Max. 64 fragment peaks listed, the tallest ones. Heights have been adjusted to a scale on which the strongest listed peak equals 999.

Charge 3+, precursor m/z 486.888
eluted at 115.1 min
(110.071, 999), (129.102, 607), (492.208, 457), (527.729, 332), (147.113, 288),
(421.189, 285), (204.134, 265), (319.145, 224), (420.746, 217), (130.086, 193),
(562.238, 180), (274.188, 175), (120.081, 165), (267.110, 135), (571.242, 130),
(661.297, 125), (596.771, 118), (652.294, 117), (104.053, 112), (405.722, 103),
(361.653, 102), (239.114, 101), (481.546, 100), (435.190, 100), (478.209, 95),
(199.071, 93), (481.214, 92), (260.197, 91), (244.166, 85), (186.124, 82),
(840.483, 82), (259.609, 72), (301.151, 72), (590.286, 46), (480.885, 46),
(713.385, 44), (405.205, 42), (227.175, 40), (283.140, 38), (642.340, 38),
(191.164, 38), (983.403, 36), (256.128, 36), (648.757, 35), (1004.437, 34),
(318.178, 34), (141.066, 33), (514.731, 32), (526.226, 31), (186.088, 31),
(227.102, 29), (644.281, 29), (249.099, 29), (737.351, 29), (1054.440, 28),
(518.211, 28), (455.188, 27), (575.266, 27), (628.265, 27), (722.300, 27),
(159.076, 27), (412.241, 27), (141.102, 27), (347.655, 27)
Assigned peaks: 110.071 H immonium | 120.081 F immonium | 129.102 y1-H2O | 130.086 y1-NH3 | 141.066 int AS-H2O | 147.113 y1 | 159.076 int AS | 186.088 int NA | 186.124 y2-H2O | 204.134 y2 | 239.114 a2 | 249.099 b2-H2O | 259.609 b4(2+) | 267.110 b2 | 301.151 y3-NH3 | 318.178 y3 | 361.653 b6(2+) | 405.205 y4 | 435.190 b7(2+) | 480.885 p-H2O(3+) | 481.214 p-NH3(3+) | 481.546 p-NH3(3+)+i | 492.208 b8(2+) | 518.211 b4 | 527.729 b9(2+) | 562.238 b10-H2O(2+) | 571.242 b10(2+) | 590.286 y6 | 596.771 y11(2+) | 628.265 b11(2+) | 652.294 y12-H2O(2+) | 661.297 y12(2+) | 722.300 b6 | 737.351 y7 | 983.403 b8 | 1054.440 b9
Putative peptide: HEGH[Carbamidomethyl]FGFNASNGK, probability 75%; another sequence or form, probability 25%
Neutral mass: 1457.642 Da

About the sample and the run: Sample conditions: organism: Helicobacter pylori. Cleavage enzyme: trypsin.